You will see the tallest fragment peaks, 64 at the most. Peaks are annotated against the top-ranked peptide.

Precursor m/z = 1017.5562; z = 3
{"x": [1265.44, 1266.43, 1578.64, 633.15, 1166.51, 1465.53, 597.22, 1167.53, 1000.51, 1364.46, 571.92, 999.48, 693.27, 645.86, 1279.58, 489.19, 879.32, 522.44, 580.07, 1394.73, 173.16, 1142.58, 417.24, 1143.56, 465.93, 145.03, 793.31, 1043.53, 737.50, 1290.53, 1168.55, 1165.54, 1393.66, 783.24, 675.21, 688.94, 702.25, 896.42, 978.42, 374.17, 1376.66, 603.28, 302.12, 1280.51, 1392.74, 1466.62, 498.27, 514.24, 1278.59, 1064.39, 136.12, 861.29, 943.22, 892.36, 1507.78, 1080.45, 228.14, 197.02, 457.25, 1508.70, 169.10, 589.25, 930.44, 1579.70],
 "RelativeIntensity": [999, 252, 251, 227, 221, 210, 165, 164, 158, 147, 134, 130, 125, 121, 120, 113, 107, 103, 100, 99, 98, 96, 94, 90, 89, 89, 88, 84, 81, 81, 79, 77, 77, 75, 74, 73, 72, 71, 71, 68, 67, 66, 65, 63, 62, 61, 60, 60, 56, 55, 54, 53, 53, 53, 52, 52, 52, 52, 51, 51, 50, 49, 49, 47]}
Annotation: Y immonium (136.12), y5^2 (302.12), y4-18 (457.25), b8^2 (465.93), b9^2 (522.44), b10^2 (571.92), y5 (603.28), b13^2 (737.50), b8 (930.44), b17^2 (943.22), b9 (1043.53), b10 (1142.58), y10 (1166.51), y10+i (1167.53), y11 (1279.58), y11+i (1280.51), y12-17 (1376.66), y12 (1393.66)
Suggested sequence: TRVTNTEQLVFIAALNISYELAQEKAK
Match confidence: 90%
Alternative assignments: none
Mods: none
Theoretical neutral mass: 3049.6448 Da
Precursor mass error: +0.6 ppm
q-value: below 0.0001
Measured neutral mass: 3049.647 Da
Order taken from the database: T1-Q8, F11-A13, A14-L15, S18-A22, Q23-K27

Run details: Proteolysis: trypsin. Instrument: Orbitrap Fusion, HCD. Expect fragment mass errors of up to 0.5 m/z.